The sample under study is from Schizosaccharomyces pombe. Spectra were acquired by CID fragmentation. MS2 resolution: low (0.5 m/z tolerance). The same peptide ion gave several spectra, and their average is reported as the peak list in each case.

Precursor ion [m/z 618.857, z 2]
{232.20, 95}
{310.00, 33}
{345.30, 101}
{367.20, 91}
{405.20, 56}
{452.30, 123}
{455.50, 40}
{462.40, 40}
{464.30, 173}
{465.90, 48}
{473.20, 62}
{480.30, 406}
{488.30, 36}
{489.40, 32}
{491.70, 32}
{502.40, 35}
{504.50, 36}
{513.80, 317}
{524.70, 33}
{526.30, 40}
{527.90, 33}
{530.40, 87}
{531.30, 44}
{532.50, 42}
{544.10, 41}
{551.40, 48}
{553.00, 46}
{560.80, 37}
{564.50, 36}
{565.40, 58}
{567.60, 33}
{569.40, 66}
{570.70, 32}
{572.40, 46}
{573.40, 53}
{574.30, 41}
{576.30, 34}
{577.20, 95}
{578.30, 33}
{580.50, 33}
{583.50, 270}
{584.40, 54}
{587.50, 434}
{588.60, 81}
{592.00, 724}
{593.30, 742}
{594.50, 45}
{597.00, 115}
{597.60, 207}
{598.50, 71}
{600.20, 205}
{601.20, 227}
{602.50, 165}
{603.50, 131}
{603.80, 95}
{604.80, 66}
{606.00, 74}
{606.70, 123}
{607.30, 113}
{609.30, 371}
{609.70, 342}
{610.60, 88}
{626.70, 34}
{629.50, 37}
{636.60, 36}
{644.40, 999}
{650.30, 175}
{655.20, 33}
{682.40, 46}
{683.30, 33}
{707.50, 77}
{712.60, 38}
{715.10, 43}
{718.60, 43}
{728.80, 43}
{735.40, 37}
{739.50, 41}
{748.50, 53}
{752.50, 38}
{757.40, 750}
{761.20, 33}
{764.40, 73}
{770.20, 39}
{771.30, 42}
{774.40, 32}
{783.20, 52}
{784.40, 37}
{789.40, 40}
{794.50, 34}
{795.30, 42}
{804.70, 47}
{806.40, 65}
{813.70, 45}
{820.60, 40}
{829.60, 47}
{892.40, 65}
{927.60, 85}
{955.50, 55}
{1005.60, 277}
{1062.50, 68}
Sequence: Q[-17.0265]VVGILGGGQLGR
Confidence in the match: 0.99
Mods: cyclisation to pyroglutamate on Q1
Elemental formula: C54H93N17O16
Bonds covered: 11 of 12
Protein: Phosphoribosylaminoimidazole carboxylase (ade6, P15567)
Location: 5-17
Taxon: Schizosaccharomyces pombe
Assignments: y2 +GR 232.20 | y3 +L 345.30 | y4 +Q 473.20 | y5 +G 530.40 | y6 +G 587.50 | y7 +G 644.40 | y8 +L 757.40 | y10 +GI 927.60 | y10 2+ 464.30 | y11 2+ +V 513.80 | b4 367.20 | b5 +I 480.30 | b6 +L 593.30 | b7 +G 650.30 | b8 +G 707.50 | b9 +G 764.40 | b10 +Q 892.40 | b11 +L 1005.60 | b12 +G 1062.50 | b5-H2O 462.40 | b6-NH3 576.30 | a5 452.30 | precursor-H2O 2+ 609.70 | y6 13C 588.60